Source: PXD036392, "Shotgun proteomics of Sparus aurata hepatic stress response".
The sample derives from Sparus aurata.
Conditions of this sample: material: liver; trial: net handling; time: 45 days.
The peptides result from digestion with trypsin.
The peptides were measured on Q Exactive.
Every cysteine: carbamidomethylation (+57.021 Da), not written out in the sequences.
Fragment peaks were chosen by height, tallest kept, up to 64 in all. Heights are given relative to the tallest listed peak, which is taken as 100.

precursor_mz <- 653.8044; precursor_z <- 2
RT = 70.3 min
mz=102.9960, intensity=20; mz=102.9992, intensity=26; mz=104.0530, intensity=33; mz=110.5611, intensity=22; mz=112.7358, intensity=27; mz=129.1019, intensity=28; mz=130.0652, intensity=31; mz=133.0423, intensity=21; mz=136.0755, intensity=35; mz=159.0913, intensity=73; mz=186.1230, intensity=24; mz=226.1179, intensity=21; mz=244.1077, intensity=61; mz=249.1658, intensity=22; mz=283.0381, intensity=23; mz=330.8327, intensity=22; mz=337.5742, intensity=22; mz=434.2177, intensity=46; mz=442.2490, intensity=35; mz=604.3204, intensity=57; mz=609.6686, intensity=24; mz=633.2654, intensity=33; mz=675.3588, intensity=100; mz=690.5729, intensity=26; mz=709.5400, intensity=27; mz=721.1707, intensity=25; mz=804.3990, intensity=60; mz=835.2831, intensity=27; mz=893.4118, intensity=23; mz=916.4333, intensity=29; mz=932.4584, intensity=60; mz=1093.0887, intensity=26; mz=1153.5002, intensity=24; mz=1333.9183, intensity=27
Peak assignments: y3 +VCR 434.22 | y5 +AV 604.32 | y6 +A 675.36 | y7 +E 804.40 | y8 +Q 932.46 | b2 +WG 244.11 | Imm-M 104.05 | Imm-C(cam) 133.04 | Imm-W 159.09
Suggested sequence: WGMQEAAVVCR - 99%
Theoretical neutral mass: 1305.5958 Da | Explained intensity: 44% | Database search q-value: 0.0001 | Measured neutral mass: 1305.594 Da | Residues the ladder does not order: W1-G2, A7-V8, V9-R11